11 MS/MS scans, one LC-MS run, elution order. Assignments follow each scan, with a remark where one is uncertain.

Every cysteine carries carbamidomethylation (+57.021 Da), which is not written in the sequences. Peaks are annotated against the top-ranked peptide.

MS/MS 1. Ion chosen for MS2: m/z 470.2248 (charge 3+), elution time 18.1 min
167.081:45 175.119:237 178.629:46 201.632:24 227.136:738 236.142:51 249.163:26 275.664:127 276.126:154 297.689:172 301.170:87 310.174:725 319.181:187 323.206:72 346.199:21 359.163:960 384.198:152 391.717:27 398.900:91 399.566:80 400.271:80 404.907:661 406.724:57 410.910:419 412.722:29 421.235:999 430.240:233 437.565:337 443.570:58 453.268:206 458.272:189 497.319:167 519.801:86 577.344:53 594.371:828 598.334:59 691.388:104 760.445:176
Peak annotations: no assignments
Rank 1: unknown

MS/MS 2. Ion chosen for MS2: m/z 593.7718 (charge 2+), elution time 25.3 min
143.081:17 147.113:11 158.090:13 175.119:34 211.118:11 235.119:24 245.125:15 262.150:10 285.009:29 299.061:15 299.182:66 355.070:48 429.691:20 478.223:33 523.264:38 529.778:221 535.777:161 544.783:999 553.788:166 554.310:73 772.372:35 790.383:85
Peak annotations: y1 +R at 175.12, y2 +S at 262.15, b2 +AA at 143.08, b3 +R at 299.18, y1-NH3 at 158.09, y2-NH3 at 245.13, y7-H3PO4 at 790.38, p-H3PO4++ at 544.78
Rank 1: AARPSS[+79.9663]FQSR
Estimated confidence: uncertain
Next best: AARPS[+79.9663]SFQSR, uncertain
Positional isomers that this scan does not fully resolve.

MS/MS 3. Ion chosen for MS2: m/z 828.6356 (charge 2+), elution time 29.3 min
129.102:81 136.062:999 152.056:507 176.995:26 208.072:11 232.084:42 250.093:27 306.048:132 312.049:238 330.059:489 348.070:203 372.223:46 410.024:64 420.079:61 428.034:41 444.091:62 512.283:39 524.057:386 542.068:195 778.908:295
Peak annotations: no assignments
Rank 1: none found

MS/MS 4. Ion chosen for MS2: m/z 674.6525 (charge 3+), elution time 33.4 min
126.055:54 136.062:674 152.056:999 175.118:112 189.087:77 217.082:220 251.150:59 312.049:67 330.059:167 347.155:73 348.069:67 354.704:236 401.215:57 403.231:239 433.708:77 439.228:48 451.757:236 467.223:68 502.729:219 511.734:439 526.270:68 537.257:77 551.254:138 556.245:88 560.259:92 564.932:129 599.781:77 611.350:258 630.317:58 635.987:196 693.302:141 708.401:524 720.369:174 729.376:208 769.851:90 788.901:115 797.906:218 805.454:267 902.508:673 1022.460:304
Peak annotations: y1 +R at 175.12, y3 +PE at 401.22, y5 +PL at 611.35, y6 +P at 708.40, y6++ at 354.70, y7 +P at 805.45, y7++ at 403.23, y8 +P at 902.51, y8++ at 451.76, y14+++ at 564.93, b2 +SE at 217.08, b4 +LH at 467.22, b7++ +QDR at 433.71, y13-H3PO4++ at 729.38, y13-NH3++ at 769.85, y14-H3PO4++ at 797.91, b9-H3PO4 at 1022.46, b9-H3PO4++ at 511.73, b10-H3PO4++ at 560.26, a2 at 189.09, a4 at 439.23, int(LH) at 251.15
Rank 1: SELHQDRSS[+79.9663]PPPPLPER
Estimated confidence: favoured
Next best: SELHQDRS[+79.9663]SPPPPLPER, outside chance
Positional isomers that this scan does not fully resolve.

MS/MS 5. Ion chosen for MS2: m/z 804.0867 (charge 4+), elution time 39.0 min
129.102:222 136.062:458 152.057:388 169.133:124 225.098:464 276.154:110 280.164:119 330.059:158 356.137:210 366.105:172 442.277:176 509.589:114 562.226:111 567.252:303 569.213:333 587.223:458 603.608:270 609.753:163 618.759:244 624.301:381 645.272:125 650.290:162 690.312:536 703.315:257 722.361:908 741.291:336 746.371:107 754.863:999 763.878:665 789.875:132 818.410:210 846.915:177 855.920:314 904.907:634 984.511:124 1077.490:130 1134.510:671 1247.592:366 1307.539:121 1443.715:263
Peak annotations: y2 +EK at 276.15, y6 at 690.31, y7 +K at 818.41, y10 +GSD at 1077.49, y11 +G at 1134.51, y12 +I at 1247.59, y12++ at 624.30, y14 +PV at 1443.72, y14++ at 722.36, y17++ +PST[+79.9663] at 904.91, y17+++ at 603.61, b2 +SH at 225.10, b3 +M at 356.14, b6 +SGS at 587.22, b8 +PG at 741.29, y1-H2O at 129.10, y15-H3PO4++ at 763.88, y17-H3PO4++ at 855.92, b6-H2O at 569.21, b14-H3PO4++ at 618.76, b15-H3PO4 at 1307.54, int(PST[+79.9663]) at 366.11, int(PST[+79.9663]PV) at 562.23
Rank 1: SHMSGSPGPGGS[+79.9663]NTAPST[+79.9663]PVIGGSDKPGMEEK
Estimated confidence: favoured
Next best: SHMSGSPGPGGSNT[+79.9663]APST[+79.9663]PVIGGSDKPGMEEK, outside chance
Positional isomers that this scan does not fully resolve.

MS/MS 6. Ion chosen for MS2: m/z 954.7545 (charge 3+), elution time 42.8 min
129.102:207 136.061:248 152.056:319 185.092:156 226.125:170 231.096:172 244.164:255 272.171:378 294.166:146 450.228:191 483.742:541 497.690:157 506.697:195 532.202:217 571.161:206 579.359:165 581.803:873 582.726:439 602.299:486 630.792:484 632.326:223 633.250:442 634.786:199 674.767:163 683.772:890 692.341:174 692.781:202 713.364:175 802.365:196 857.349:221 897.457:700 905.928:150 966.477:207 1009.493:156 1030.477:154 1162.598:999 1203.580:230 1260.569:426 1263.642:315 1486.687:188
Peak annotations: y2 +PK at 244.16, y6 at 713.36, y8 +PS at 897.46, y11 +PVS[+79.9663] at 1260.57, y11++ at 630.79, b2 +RH at 294.17, b8++ at 506.70, y1-H2O at 129.10, y9-H3PO4 at 966.48, y9-H3PO4++ at 483.74, y11-H3PO4 at 1162.60, y11-H3PO4++ at 581.80, y12-H3PO4 at 1263.64, y12-H3PO4++ at 632.33, b4-H3PO4 at 450.23, b8-H2O++ at 497.69, b12-H2O++ at 692.78, int(PS) at 185.09, int(ET) at 231.10
Rank 1: RHS[+79.9663]SETFSSTTTVTPVS[+79.9663]PSFAHNPK
Estimated confidence: outside chance
Next best: RHSS[+79.9663]ETFSSTTTVTPVS[+79.9663]PSFAHNPK, outside chance; RHSSETFS[+79.9663]STTTVTPVS[+79.9663]PSFAHNPK, outside chance; RHSSET[+79.9663]FSSTTTVTPVS[+79.9663]PSFAHNPK, outside chance
Positional isomers that this scan does not fully resolve.

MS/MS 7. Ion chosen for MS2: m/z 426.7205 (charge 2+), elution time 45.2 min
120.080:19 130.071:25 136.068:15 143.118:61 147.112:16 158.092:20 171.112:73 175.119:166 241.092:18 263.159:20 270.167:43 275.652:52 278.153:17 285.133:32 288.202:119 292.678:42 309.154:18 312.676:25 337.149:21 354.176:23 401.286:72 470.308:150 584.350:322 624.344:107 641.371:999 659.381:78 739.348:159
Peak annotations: y1 +R at 175.12, y2 +L at 288.20, y3 +L at 401.29, y6 +GNS[+79.9663] at 739.35, b2 +LG at 171.11, y1-NH3 at 158.09, y4-H3PO4 at 470.31, y5-H3PO4 at 584.35, y5-H3PO4++ at 292.68, y6-H3PO4 at 641.37, b4-H3PO4 at 354.18, a2 at 143.12
Rank 1: LGNS[+79.9663]LLR
Estimated confidence: secure
Next best: nothing close

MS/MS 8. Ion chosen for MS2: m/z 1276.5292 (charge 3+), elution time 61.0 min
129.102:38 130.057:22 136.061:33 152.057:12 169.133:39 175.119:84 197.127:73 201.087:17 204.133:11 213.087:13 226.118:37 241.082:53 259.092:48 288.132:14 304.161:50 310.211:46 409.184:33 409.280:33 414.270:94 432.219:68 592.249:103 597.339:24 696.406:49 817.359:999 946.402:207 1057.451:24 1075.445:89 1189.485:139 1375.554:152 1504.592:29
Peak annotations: y1 +R at 175.12, y2 +E at 304.16, y3 +Q at 432.22, y4 +C at 592.25, y6 +PQ at 817.36, y6++ at 409.18, y7 +E at 946.40, y8 +E at 1075.45, y9 +N at 1189.49, y11 +GE at 1375.55, y12 +E at 1504.59, b2 +WT at 288.13, b5 +PVI at 597.34, b6 +V at 696.41, int(PV-CO) at 169.13, int(PV) at 197.13, int(EA) at 201.09, int(PQ) at 226.12, int(EE-H2O) at 241.08, int(EE) at 259.09, int(PVI) at 310.21, int(PVIV) at 409.28
Rank 1: WTPVIVSNS[+79.9663]VVSEEEEEEAEEGENEEPQCQER
Estimated confidence: outside chance
Next best: WTPVIVSNSVVS[+79.9663]EEEEEEAEEGENEEPQCQER, outside chance; WTPVIVS[+79.9663]NSVVSEEEEEEAEEGENEEPQCQER, outside chance
Positional isomers that this scan does not fully resolve.

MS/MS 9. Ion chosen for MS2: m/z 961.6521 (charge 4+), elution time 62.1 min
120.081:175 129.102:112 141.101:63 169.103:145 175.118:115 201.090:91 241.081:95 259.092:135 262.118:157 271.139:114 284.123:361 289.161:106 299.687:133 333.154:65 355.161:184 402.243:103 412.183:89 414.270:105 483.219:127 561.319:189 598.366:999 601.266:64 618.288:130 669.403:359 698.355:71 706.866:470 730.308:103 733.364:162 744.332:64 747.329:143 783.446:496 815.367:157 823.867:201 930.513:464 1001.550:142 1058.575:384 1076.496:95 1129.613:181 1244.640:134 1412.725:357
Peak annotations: y1 +R at 175.12, y2 +N at 289.16, y3 +I at 402.24, y5 +PV at 598.37, y5++ at 299.69, y6 +A at 669.40, y7 +N at 783.45, y8 +F at 930.51, y9 +A at 1001.55, y10 +G at 1058.58, y11 +A at 1129.61, y12 +D at 1244.64, y14 +PA at 1412.73, y14++ at 706.87, b3 +GVN at 271.14, b6 +FAE at 618.29, b7 +E at 747.33, y14-NH3++ at 698.36, b6-NH3 at 601.27, b7-NH3 at 730.31, a2 at 129.10, int(EE-H2O) at 241.08, int(EE) at 259.09, int(NF) at 262.12, int(PAD) at 284.12, int(NFA) at 333.15, int(APAD) at 355.16, int(PADAG) at 412.18, int(PADAGA) at 483.22, F immonium at 120.08
Rank 1: GVNFAEEPMQS[+79.9663]DSEDGEEEEAAPADAGAFNAPVINR
Estimated confidence: uncertain
Next best: GVNFAEEPMQSDS[+79.9663]EDGEEEEAAPADAGAFNAPVINR, uncertain
Positional isomers that this scan does not fully resolve.

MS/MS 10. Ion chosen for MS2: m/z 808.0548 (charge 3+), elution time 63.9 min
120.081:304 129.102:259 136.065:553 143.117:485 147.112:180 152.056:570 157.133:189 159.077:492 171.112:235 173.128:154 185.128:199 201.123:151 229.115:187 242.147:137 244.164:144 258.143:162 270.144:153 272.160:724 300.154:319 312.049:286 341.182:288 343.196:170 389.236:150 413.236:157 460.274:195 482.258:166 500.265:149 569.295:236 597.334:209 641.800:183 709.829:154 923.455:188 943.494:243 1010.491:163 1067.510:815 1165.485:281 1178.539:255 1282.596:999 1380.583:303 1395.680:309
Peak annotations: y1 +K at 147.11, y3 +LE at 389.24, y4 +A at 460.27, y5 +H at 597.33, y10 at 1165.49, y12 +SQ at 1380.58, b2 +TG at 159.08, b3 +I at 272.16, b4 +A at 343.20, y1-H2O at 129.10, y2-H2O at 258.14, y8-H3PO4 at 923.46, y9-H3PO4 at 1010.49, y10-H3PO4 at 1067.51, y12-H3PO4 at 1282.60, y12-H3PO4++ at 641.80, y13-H3PO4 at 1395.68, a3 at 244.16, int(GI-CO) at 143.12, int(IA-CO) at 157.13, int(GI) at 171.11, int(SI-CO) at 173.13, int(IA) at 185.13, int(SI) at 201.12, int(LD) at 229.12, int(GIA) at 242.15, int(LDA) at 300.15, int(ILDA) at 413.24
Rank 1: TGIASSILDAISQGSES[+79.9663]QHALEK
Estimated confidence: favoured
Next best: TGIASSILDAISQGS[+79.9663]ESQHALEK, outside chance
Positional isomers that this scan does not fully resolve.

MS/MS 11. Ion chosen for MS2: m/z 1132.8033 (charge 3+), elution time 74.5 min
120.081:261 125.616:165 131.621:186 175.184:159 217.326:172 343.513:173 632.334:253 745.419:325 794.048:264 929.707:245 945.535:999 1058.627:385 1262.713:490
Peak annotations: y5 at 632.33, y6 +L at 745.42, y8 +SL at 945.54, y9 +I at 1058.63, y11 +GF at 1262.71, F immonium at 120.08
Rank 1: [-17.0265]-QTDVS[+79.9663]EDSNDDMDEDEVFGFISLLNLTER
Estimated confidence: outside chance
Next best: [-17.0265]-QTDVSEDS[+79.9663]NDDMDEDEVFGFISLLNLTER, outside chance; [-17.0265]-QT[+79.9663]DVSEDSNDDMDEDEVFGFISLLNLTER, outside chance
Positional isomers that this scan does not fully resolve.

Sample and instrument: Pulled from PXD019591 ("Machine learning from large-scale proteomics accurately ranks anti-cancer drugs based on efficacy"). Organism(s): Homo sapiens. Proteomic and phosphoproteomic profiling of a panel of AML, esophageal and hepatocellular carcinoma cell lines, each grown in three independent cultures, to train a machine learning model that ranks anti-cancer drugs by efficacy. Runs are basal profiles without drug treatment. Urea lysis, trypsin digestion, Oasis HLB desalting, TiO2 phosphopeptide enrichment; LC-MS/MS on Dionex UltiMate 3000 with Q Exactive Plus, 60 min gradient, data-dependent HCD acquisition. Conditions of this sample: material: cancer cell line. Protease: trypsin. MS/MS acquired on Q Exactive Plus.